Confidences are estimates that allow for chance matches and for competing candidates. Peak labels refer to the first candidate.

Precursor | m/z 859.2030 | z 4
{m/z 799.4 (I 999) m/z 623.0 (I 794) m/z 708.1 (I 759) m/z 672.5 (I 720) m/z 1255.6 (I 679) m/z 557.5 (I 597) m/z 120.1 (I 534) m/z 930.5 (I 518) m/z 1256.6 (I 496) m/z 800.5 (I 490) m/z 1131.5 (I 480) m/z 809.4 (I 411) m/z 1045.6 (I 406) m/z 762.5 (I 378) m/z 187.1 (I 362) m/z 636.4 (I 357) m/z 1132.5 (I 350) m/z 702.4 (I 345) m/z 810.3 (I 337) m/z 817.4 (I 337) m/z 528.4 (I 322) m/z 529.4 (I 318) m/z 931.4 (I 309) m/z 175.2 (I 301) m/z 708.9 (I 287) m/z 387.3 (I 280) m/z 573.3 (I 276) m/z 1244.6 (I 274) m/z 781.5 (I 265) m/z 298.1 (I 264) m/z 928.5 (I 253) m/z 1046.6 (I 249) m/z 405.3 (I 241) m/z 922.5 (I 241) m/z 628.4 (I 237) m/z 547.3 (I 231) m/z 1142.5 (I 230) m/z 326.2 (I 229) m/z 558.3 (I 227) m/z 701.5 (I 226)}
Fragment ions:
mz,ion
120.1,Imm-F
175.2,y1
387.3,y3
573.3,y5
628.4,y11^2
702.4,y6
762.5,b7
781.5,b16^2 or y7-H2O
799.4,y7
800.5,y7 isotope
817.4,b17^2
930.5,y8 or b9
1045.6,y9
1046.6,y9 isotope
1131.5,b12
1132.5,b12 isotope
1244.6,b13
1255.6,y11
1256.6,y11 isotope
First choice: FPIGISFPAGSGLVAFAAATGVM[Oxidation]PLDMPESVLVR
Assignment confidence: 0.90
PTMs: oxidation on M23
Formula: C158H249N37O44S2
Monoisotopic mass: 3432.7826 Da
Error: +0.1 ppm
Cleavages seen: 11 of 33
Residues whose order the peaks leave open: F1-F7, P8-G12, V14-A17, A18-M23, P24-L25, D26-M27, S30-V31, L32-V33

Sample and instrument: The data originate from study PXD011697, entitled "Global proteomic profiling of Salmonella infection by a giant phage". Conditions of this sample: organism: Salmonella enterica serovar Typhimurium; material: cells; medium: M9CA medium with glucose. Digest: trypsin. MS instrument: Orbitrap Fusion Lumos. Fragment masses are of low resolution, good to about 0.5 m/z.